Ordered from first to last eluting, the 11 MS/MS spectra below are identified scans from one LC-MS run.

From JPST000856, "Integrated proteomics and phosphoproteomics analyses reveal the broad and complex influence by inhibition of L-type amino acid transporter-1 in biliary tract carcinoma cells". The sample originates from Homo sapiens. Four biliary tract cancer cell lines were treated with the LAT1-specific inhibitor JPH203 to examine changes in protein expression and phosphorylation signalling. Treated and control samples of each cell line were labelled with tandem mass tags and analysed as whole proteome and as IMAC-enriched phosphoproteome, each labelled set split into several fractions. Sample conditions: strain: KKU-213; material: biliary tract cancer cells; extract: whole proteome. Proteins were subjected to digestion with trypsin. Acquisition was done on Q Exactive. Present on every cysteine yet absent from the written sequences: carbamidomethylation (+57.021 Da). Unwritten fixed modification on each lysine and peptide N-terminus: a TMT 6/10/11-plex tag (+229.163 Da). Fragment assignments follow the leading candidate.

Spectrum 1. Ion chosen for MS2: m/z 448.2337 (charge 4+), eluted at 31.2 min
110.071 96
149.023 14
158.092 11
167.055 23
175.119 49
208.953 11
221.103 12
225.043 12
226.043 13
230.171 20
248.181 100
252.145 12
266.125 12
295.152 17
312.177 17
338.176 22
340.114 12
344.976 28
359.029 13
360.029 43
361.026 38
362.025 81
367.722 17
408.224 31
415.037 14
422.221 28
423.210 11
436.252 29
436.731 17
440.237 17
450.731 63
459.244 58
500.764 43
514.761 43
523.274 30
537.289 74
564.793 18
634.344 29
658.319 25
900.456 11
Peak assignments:
- 175.119: y1 +R
- 312.177: y2 +H
- 440.237: y3 +Q
- 537.289: y4 +P
- 634.344: y5 +P
- 338.176: b3^2+ +ERC
- 422.221: b5^2+ +PA
- 900.456: b6 +G
- 450.731: b6^2+
- 514.761: b7^2+ +Q
- 158.092: y1-17
- 295.152: y2-17
- 423.210: y3-17
- 658.319: b3-17
- 266.125: QH internal
- 110.071: immonium H
- 230.171: cleaved tag
Call: ERCPAGQQPPQHR 99%
Modified residues: only the fixed ones
Theoretical neutral mass: 1788.9005 Da
Observed mass: 1788.906 Da

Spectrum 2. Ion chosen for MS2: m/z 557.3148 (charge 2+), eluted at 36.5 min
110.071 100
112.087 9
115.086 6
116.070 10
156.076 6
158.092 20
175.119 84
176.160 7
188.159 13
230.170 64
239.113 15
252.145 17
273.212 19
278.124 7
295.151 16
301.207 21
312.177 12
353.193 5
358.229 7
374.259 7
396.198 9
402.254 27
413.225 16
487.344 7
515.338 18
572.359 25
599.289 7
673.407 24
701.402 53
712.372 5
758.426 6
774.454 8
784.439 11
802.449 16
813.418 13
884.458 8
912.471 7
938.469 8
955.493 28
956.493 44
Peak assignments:
- 175.119: y1 +R
- 312.177: y2 +H
- 413.225: y3 +T
- 599.289: y5 +GE
- 712.372: y6 +L
- 813.418: y7 +T
- 301.207: b1 +A
- 402.254: b2 +T
- 515.338: b3 +L
- 572.359: b4 +G
- 701.402: b5 +E
- 802.449: b6 +T
- 158.092: y1-17
- 295.151: y2-17
- 396.198: y3-17
- 784.439: b6-18
- 273.212: a1
- 374.259: a2
- 487.344: a3
- 673.407: a5
- 774.454: a6
- 239.113: TH internal
- 110.071: immonium H
- 112.087: immonium R-17
- 230.170: cleaved tag
Call: ATLGETHR 99%
Modified residues: only the fixed ones
Theoretical neutral mass: 1112.6141 Da
Observed mass: 1112.615 Da

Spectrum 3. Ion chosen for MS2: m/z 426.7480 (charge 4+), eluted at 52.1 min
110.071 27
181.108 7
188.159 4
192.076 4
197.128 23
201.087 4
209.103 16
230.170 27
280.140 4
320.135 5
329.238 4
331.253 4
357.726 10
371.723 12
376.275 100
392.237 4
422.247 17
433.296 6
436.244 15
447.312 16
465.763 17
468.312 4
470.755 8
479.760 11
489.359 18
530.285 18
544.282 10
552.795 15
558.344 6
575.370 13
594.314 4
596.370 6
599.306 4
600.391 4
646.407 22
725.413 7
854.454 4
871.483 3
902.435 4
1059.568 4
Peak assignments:
- 376.275: y1 +K
- 489.359: y2 +I
- 329.238: b1 +V
- 371.723: b4^2+ +RQE
- 871.483: b5 +E
- 436.244: b5^2+
- 479.760: b6^2+ +S
- 544.282: b7^2+ +E
- 600.391: y3-17
- 468.312: b2-17
- 596.370: b3-17
- 725.413: b4-17
- 854.454: b5-17
- 470.755: b6-18^2+
- 599.306: b8-18^2+
- 422.247: prec-18^4+
- 230.170: cleaved tag
Call: VRQEESEQIK 99%
Modified residues: only the fixed ones
Theoretical neutral mass: 1702.9619 Da
Observed mass: 1702.963 Da

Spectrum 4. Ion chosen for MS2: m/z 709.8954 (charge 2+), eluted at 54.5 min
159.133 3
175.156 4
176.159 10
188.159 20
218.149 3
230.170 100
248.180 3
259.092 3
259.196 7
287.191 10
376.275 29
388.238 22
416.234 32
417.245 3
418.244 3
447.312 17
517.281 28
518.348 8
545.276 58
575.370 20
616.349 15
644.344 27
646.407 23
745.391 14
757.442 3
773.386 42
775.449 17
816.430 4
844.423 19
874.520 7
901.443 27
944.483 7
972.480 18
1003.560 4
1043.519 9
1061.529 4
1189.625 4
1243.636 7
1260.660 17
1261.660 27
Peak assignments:
- 376.275: y1 +K
- 447.312: y2 +A
- 518.348: y3 +A
- 575.370: y4 +G
- 646.407: y5 +A
- 775.449: y6 +E
- 874.520: y7 +V
- 1003.560: y8 +E
- 287.191: b1 +G
- 416.234: b2 +E
- 545.276: b3 +E
- 644.344: b4 +V
- 773.386: b5 +E
- 844.423: b6 +A
- 901.443: b7 +G
- 972.480: b8 +A
- 1043.519: b9 +A
- 757.442: y6-18
- 259.196: a1
- 388.238: a2
- 517.281: a3
- 616.349: a4
- 745.391: a5
- 816.430: a6
- 944.483: a8
- 259.092: EE internal
- 230.170: cleaved tag
Call: GEEVEAGAAK 99%
Modified residues: only the fixed ones
Theoretical neutral mass: 1417.7819 Da
Observed mass: 1417.776 Da

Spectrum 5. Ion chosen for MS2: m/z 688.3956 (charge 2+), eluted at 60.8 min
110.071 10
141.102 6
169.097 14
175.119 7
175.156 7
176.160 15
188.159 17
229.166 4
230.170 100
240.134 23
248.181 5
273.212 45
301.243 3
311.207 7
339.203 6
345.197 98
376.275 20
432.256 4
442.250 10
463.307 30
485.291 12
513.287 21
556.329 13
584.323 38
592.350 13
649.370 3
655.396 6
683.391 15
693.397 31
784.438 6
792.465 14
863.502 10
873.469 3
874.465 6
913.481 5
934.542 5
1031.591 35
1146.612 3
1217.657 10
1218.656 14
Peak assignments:
- 376.275: y1 +K
- 463.307: y2 +S
- 592.350: y3 +E
- 693.397: y4 +T
- 792.465: y5 +V
- 863.502: y6 +A
- 432.256: y6^2+
- 934.542: y7 +A
- 1031.591: y8 +P
- 345.197: b1 +D
- 442.250: b2 +P
- 513.287: b3 +A
- 584.323: b4 +A
- 683.391: b5 +V
- 784.438: b6 +T
- 913.481: b7 +E
- 485.291: a3
- 556.329: a4
- 655.396: a5
- 141.102: PA-28 internal
- 169.097: PA internal
- 240.134: PAA internal
- 339.203: PAAV internal
- 230.170: cleaved tag
Call: DPAAVTESK 99%
Modified residues: only the fixed ones
Theoretical neutral mass: 1374.7760 Da
Observed mass: 1374.777 Da

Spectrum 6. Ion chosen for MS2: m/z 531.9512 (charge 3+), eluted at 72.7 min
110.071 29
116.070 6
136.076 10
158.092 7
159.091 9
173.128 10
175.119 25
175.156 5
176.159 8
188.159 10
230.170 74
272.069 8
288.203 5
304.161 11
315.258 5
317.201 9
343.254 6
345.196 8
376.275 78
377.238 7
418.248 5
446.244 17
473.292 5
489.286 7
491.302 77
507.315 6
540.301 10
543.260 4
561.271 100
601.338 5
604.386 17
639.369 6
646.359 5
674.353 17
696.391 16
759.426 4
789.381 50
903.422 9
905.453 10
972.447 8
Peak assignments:
- 376.275: y1 +K
- 491.302: y2 +D
- 604.386: y3 +I
- 345.196: y7^3+
- 317.201: b1 +S
- 446.244: b2 +E
- 561.271: b3 +D
- 674.353: b4 +L
- 789.381: b5 +D
- 903.422: b6 +N
- 473.292: y2-18
- 543.260: b3-18
- 972.447: b7-18
- 418.248: a2
- 646.359: a4
- 230.170: cleaved tag
Call: SEDLDNSIDK 99%
Modified residues: only the fixed ones
Theoretical neutral mass: 1592.8299 Da
Observed mass: 1592.832 Da

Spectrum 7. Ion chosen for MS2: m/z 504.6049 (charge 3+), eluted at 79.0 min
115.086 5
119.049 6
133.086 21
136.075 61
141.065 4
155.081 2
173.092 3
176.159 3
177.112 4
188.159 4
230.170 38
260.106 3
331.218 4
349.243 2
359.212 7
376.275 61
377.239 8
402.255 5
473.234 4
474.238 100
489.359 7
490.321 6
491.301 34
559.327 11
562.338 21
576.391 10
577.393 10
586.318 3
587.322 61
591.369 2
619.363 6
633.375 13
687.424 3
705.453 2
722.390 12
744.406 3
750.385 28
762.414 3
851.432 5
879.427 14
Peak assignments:
- 376.275: y1 +K
- 491.301: y2 +D
- 562.338: y3 +A
- 633.375: y4 +A
- 762.414: y5 +E
- 359.212: b1 +E
- 474.238: b2 +D
- 587.322: b3 +L
- 750.385: b4 +Y
- 879.427: b5 +E
- 744.406: y5-18
- 331.218: a1
- 559.327: a3
- 722.390: a4
- 851.432: a5
- 136.075: immonium Y
- 230.170: cleaved tag
Call: EDLYEAADK 99%
Modified residues: only the fixed ones
Theoretical neutral mass: 1510.7921 Da
Observed mass: 1510.793 Da

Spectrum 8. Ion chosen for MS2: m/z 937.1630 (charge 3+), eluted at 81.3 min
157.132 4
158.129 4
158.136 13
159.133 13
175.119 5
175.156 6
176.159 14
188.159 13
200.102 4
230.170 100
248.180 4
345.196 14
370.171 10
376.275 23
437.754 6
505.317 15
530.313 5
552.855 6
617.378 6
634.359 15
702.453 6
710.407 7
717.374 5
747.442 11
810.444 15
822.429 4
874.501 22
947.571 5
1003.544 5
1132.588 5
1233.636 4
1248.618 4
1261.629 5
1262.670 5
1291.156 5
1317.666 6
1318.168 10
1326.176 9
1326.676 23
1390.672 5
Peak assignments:
- 376.275: y1 +K
- 505.317: y2 +E
- 634.359: y3 +E
- 747.442: y4 +L
- 552.855: y5^2+ +K
- 617.378: y6^2+ +E
- 710.407: y8^2+ +GE
- 822.429: y15^3+
- 345.196: b1 +D
- 702.453: b2 +K
- 874.501: b4 +GD
- 437.754: b4^2+
- 1003.544: b5 +E
- 1132.588: b6 +E
- 1261.629: b7 +E
- 1390.672: b8 +E
- 1233.636: a7
- 530.313: KGD internal
- 230.170: cleaved tag
Call: DKGDEEEEGEEKLEEK 99%
Modified residues: only the fixed ones
Theoretical neutral mass: 2808.4688 Da
Observed mass: 2808.467 Da

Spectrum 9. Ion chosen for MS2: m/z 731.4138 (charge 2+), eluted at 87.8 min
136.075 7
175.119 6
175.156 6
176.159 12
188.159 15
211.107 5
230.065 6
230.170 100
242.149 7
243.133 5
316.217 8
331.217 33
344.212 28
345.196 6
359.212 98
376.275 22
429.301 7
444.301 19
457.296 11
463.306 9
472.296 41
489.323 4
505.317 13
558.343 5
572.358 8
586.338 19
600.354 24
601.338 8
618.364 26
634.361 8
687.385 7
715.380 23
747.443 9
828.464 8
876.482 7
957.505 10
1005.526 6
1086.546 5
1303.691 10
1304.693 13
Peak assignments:
- 376.275: y1 +K
- 505.317: y2 +E
- 634.361: y3 +E
- 747.443: y4 +L
- 876.482: y5 +E
- 1005.526: y6 +E
- 344.212: b1 +N
- 457.296: b2 +L
- 586.338: b3 +E
- 715.380: b4 +E
- 828.464: b5 +L
- 957.505: b6 +E
- 1086.546: b7 +E
- 316.217: a1
- 429.301: a2
- 558.343: a3
- 687.385: a4
- 230.170: cleaved tag
Call: NLEELEEK 99%
Modified residues: only the fixed ones
Theoretical neutral mass: 1460.8128 Da
Observed mass: 1460.813 Da

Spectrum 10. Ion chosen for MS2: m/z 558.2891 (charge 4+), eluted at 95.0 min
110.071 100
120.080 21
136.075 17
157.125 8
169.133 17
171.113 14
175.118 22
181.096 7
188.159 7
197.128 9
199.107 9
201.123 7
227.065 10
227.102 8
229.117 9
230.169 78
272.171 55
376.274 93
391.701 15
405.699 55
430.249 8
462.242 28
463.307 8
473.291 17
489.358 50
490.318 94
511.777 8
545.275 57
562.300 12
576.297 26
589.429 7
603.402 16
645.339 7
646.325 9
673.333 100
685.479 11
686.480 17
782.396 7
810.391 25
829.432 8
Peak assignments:
- 376.274: y1 +K
- 490.318: y2 +N
- 603.402: y3 +L
- 430.249: b2 +AE
- 545.275: b3 +D
- 673.333: b4 +Q
- 810.391: b5 +H
- 405.699: b5^2+
- 462.242: b6^2+ +L
- 511.777: b7^2+ +V
- 576.297: b8^2+ +E
- 473.291: y2-17
- 645.339: a4
- 782.396: a5
- 201.123: VE-28 internal
- 229.117: VE internal
- 110.071: immonium H
- 230.169: cleaved tag
Call: AEDQHLVEMEDTLNK 99%
Modified residues: only the fixed ones
Theoretical neutral mass: 2229.1353 Da
Observed mass: 2229.127 Da

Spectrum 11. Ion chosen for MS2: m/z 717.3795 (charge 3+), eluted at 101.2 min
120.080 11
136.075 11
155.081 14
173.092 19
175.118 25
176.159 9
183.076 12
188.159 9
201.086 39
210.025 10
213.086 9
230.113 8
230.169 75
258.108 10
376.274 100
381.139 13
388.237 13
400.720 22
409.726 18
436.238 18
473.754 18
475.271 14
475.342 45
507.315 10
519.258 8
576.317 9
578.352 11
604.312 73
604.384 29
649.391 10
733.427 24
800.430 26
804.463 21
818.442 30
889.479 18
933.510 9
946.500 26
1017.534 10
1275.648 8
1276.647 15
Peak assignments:
- 376.274: y1 +K
- 475.342: y2 +V
- 604.384: y3 +E
- 733.427: y4 +E
- 804.463: y5 +A
- 933.510: y6 +E
- 388.237: b2 +SA
- 475.271: b3 +S
- 604.312: b4 +E
- 818.442: b6 +LT
- 889.479: b7 +A
- 946.500: b8 +G
- 1017.534: b9 +A
- 800.430: b6-18
- 576.317: a4
- 155.081: TA-18 internal
- 173.092: TA internal
- 183.076: AE-18 internal
- 201.086: AE internal
- 230.113: TAG internal
- 258.108: GAE internal
- 230.169: cleaved tag
Call: SASELTAGAEAEAEEVK 99%
Modified residues: only the fixed ones
Theoretical neutral mass: 2149.1156 Da
Observed mass: 2149.117 Da